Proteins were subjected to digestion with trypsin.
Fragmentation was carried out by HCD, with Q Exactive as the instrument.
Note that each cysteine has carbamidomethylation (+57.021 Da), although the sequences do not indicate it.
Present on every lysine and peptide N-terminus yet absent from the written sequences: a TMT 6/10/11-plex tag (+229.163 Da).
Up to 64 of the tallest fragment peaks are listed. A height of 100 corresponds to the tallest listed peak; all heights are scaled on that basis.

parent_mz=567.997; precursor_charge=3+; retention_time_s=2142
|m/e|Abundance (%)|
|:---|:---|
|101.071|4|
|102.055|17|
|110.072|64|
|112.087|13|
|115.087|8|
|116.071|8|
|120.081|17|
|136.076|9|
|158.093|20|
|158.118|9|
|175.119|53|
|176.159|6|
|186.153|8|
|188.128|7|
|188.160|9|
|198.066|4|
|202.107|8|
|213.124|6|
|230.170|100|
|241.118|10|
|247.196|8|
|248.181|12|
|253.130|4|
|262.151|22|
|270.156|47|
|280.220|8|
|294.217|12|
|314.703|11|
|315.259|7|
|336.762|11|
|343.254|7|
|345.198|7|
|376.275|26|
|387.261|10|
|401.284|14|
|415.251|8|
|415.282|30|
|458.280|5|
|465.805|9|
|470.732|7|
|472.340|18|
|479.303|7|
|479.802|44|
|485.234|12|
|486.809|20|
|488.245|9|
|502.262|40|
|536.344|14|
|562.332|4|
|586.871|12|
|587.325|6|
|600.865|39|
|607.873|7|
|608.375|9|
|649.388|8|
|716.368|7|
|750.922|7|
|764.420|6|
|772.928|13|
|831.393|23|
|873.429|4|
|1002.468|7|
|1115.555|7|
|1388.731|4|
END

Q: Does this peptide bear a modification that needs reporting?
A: Yes. To report: methylation on E8.

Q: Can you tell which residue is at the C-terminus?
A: Arginine [R].

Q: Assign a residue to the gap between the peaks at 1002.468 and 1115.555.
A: A residue mass of 113.084, that of leucine or isoleucine (L/I), matches the observed gap of 113.087.

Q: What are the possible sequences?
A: KLEELEPE[Methyl]SR 90%

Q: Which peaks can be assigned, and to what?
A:
175.119	y1
262.151	y2
502.262	y4
873.429	y7
1002.468	y8
1115.555	y9
294.217	b1++
415.282	b3++
479.802	b4++
536.344	b5++
600.865	b6++
649.388	b7++
158.093	y1-NH3
485.234	y4-NH3
102.055	E immonium
112.087	R-NH3 immonium
230.170	intact tag